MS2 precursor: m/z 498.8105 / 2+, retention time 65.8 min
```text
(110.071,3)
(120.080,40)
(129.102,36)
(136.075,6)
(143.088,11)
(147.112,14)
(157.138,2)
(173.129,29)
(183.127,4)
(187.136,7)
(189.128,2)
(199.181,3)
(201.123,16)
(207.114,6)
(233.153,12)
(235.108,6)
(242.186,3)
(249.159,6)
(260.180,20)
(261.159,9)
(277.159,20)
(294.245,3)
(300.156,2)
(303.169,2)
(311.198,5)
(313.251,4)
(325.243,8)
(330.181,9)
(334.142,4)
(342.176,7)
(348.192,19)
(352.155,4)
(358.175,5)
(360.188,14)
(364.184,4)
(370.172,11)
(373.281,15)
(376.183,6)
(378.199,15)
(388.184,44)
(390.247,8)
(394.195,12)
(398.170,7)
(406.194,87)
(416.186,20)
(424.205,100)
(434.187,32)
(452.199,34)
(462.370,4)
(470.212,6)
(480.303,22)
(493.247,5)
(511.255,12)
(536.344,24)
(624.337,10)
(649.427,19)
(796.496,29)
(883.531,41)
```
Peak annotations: 147.112: y1 +K, 373.281: y3 +LL, 536.344: y4 +Y, 649.427: y5 +L, 796.496: y6 +F, 883.531: y7 +S, 201.123: b2 +LS, 348.192: b3 +F, 624.337: b5 +LY, 129.102: y1-H2O, 242.186: y2-H2O, 330.181: b3-H2O, 173.129: a2, 511.255: internal-SFLY, 120.080: immonium F, 136.075: immonium Y
Top candidate: LSFLYLLK [very high]
Modified residues: none
Formula: C51H81N9O11
Intensity explained: 35%
Backbone bonds with an ion: 6 of 7
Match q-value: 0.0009
Neutral mass: 995.606 Da
Residues the ladder does not order: none

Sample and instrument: Digestion of the proteins employed trypsin.